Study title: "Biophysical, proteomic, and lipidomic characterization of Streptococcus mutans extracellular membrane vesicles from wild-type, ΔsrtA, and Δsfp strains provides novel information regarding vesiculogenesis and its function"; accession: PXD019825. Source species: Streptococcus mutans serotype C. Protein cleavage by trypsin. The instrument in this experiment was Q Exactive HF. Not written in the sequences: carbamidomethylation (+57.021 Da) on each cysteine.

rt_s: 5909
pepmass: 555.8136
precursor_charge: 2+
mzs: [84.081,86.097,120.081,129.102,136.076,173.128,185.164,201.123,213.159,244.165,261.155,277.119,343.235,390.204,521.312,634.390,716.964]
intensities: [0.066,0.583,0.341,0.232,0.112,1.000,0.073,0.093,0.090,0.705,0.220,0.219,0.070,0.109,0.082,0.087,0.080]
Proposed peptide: SIFEIFINK
Chance of being right: 0.99
Calculated monoisotopic mass: 1109.6121 Da
Precursor mass error: +0.5 ppm
Intensity explained: 73%
Cleavages seen: 4 of 8
Organism: Streptococcus mutans
Residues whose order the peaks leave open: S1-I2, F3-E4, F6-I7, N8-K9
Ion assignments: 84.081 K-NH3 immonium, 86.097 L/I immonium, 120.081 F immonium, 129.102 y1-H2O, 173.128 a2, 201.123 b2, 261.155 y2, 277.119 internal FE, 390.204 internal IFE, 521.312 y4, 634.390 y5